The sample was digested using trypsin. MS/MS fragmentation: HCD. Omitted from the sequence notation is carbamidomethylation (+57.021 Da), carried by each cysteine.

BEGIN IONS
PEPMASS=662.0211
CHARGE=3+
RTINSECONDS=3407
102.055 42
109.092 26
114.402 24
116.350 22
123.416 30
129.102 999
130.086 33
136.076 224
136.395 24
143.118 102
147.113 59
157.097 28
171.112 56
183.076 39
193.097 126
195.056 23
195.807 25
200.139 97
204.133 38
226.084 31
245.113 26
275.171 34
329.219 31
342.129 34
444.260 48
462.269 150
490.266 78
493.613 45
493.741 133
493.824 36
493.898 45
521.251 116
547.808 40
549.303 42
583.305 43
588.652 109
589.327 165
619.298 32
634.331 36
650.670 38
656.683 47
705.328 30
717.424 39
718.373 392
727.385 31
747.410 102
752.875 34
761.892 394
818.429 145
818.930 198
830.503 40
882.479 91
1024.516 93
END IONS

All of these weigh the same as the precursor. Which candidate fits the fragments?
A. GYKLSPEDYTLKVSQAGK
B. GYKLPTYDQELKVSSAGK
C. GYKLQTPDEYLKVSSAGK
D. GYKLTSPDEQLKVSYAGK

The answer is A. b and y ions matched to peaks: 14 for A, 7 for B, 7 for C and 8 for D.

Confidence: almost certain
Marked peaks: {"y1-H2O": 129.10, "y14++": 761.89, "y13++": 718.37, "Imm-Y": 136.08, "y15++ isotope": 818.93, "y6": 589.33, "b4": 462.27, "y15++": 818.43, "a2": 193.10, "y16+++": 588.65, "y16++": 882.48, "y5": 490.27, "y1": 147.11, "b4-H2O": 444.26, "Imm-E": 102.06, "b5": 549.30, "y8": 830.50, "y10++": 547.81, "y7": 717.42, "y2": 204.13, "PED internal": 342.13, "y14-H2O++": 752.88, "y3": 275.17, "y1-NH3": 130.09, "KLS internal": 329.22}